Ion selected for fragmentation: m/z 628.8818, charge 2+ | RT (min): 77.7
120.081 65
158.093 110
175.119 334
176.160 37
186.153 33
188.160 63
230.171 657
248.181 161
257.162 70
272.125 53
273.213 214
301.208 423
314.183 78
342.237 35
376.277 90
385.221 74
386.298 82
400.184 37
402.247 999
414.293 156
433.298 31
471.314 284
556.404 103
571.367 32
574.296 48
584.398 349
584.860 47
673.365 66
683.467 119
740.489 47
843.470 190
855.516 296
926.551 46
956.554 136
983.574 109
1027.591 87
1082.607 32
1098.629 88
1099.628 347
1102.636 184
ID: (tmt)-AIGIVGDAGVR 99%
Mods: a TMT 6/10/11-plex tag on the N-terminus
Theoretical neutral mass: 1255.7451 Da
Cleavages seen: 10 of 10
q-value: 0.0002
From protein: V-type proton ATPase 16 kDa proteolipid subunit c (Atp6v0c, P63082)
Protein positions: 109-119
Organism: Mus musculus
Fragment assignments: y1 = 175.119, y4 = 402.247, y6 = 574.296, y7 = 673.365, y9 = 843.470, y10 = 956.554, b1 = 301.208, b2 = 414.293, b3 = 471.314, b4 = 584.398, b5 = 683.467, b6 = 740.489, b7 = 855.516, b8 = 926.551, b9 = 983.574, y1-NH3 = 158.093, y2-NH3 = 257.162, y3-NH3 = 314.183, y4-NH3 = 385.221, a1 = 273.213, a2 = 386.298, a4 = 556.404, int VGD = 272.125, cleaved tag = 230.171

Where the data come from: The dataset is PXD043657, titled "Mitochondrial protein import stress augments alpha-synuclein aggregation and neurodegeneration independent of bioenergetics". The sample was obtained from Mus musculus. Digestion was done with trypsin. Instrument = Orbitrap Fusion Lumos.